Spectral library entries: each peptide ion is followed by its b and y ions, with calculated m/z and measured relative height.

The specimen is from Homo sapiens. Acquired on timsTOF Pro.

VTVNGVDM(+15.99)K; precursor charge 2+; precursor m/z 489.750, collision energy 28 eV
• 294.148[87%] [y2]
• 409.175[55%] [y3]
• 565.265[77%] [y5]
• 679.308[77%] [y6]
• 778.376[100%] [y7]
• 879.424[96%] [y8]

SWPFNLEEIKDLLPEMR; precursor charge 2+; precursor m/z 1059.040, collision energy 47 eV
• 306.159[100%] [y2]
• 532.255[60%] [y4]
• 645.339[58%] [y5]
• 758.423[89%] [y6]
• 873.450[60%] [y7]
• 874.409[96%] [b7]
• 1001.545[56%] [y8]
• 1003.452[64%] [b8]
• 1114.629[64%] [y9]
• 1243.672[54%] [y10]
• 1244.631[35%] [b10]
• 1372.714[65%] [y11]
• 1485.798[47%] [y12]

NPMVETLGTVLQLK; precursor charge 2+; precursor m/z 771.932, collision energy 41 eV
• 343.143[100%] [b3]
• 388.255[54%] [y3]
• 442.212[36%] [b4]
• 571.254[34%] [b5]
• 600.408[46%] [y5]
• 672.302[53%] [b6]
• 701.456[9%] [y6]
• 758.477[65%] [y7]
• 871.561[54%] [y8]
• 972.609[41%] [y9]
• 1042.524[20%] [b10]
• 1101.651[17%] [y10]
• 1200.720[28%] [y11]
• 1331.760[29%] [y12]

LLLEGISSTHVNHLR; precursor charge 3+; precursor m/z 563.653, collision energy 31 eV
• 227.175[36%] [b2]
• 288.203[18%] [y2]
• 340.259[34%] [b3]
• 388.220[38%] [y6++]
• 425.262[13%] [y3]
• 438.744[29%] [y7++]
• 469.302[15%] [b4]
• 482.260[22%] [y8++]
• 525.776[100%] [y9++]
• 526.293[29%] [b10++]
• 539.305[20%] [y4]
• 582.318[15%] [y10++]
• 610.828[67%] [y11++]
• 638.373[22%] [y5]
• 675.350[82%] [y12++]
• 731.892[52%] [y13++]
• 775.432[38%] [y6]
• 788.434[35%] [y14++]
• 876.480[28%] [y7]
• 963.512[28%] [y8]
• 1050.544[57%] [y9]
• 1051.578[12%] [b10]
• 1163.628[10%] [y10]
• 1220.649[10%] [y11]
• 1349.692[14%] [y12]

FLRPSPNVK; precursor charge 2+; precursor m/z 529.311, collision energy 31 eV
• 417.261[71%] [b3]
• 457.277[27%] [y4]
• 514.314[83%] [b4]
• 544.309[43%] [y5]
• 601.346[100%] [b5]
• 641.362[51%] [y6]
• 698.398[35%] [b6]
• 797.463[34%] [y7]
• 812.441[57%] [b7]
• 910.547[63%] [y8]
• 911.510[45%] [b8]

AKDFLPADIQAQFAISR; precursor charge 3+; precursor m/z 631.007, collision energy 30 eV
• 575.319[100%] [b5]
• 593.341[96%] [y5]
• 721.399[79%] [y6]
• 792.436[67%] [y7]
• 858.436[81%] [b8]
• 920.495[40%] [y8]
• 1170.615[61%] [b11]

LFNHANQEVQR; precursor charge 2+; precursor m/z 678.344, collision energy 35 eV
• 512.262[59%] [b4]
• 531.289[65%] [y4]
• 583.299[63%] [b5]
• 659.347[68%] [y5]
• 773.390[100%] [y6]
• 844.427[45%] [y7]
• 954.443[52%] [b8]
• 981.486[57%] [y8]
• 1095.529[14%] [y9]

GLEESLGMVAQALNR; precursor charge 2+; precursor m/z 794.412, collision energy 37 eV
• 289.162[44%] [y2]
• 300.155[100%] [b3]
• 473.283[80%] [y4]
• 516.230[29%] [b5]
• 601.342[63%] [y5]
• 629.314[48%] [b6]
• 672.379[45%] [y6]
• 686.336[47%] [b7]
• 771.447[66%] [y7]
• 817.376[64%] [b8]
• 902.488[50%] [y8]
• 959.509[82%] [y9]
• 1072.593[68%] [y10]
• 1159.625[72%] [y11]
• 1288.668[38%] [y12]
• 1299.661[24%] [b13]

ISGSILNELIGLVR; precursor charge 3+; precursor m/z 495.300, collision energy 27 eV
• 345.177[53%] [b4]
• 444.293[100%] [y4]
• 458.261[35%] [b5]
• 557.377[58%] [y5]
• 571.345[41%] [b6]
• 670.461[27%] [y6]
• 685.388[30%] [b7]
• 799.504[26%] [y7]
• 814.430[35%] [b8]
• 913.547[43%] [y8]
• 927.515[35%] [b9]
• 1026.631[11%] [y9]

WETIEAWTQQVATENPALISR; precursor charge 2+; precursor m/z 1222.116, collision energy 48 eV
• 262.151[66%] [y2]
• 656.409[71%] [y6]
• 659.304[72%] [b5]
• 730.341[85%] [b6]
• 770.452[100%] [y7]
• 899.495[87%] [y8]
• 1000.542[99%] [y9]
• 1017.468[76%] [b8]
• 1071.579[63%] [y10]
• 1170.648[16%] [y11]
• 1298.706[53%] [y12]
• 1426.765[43%] [y13]
• 1673.781[8%] [b14]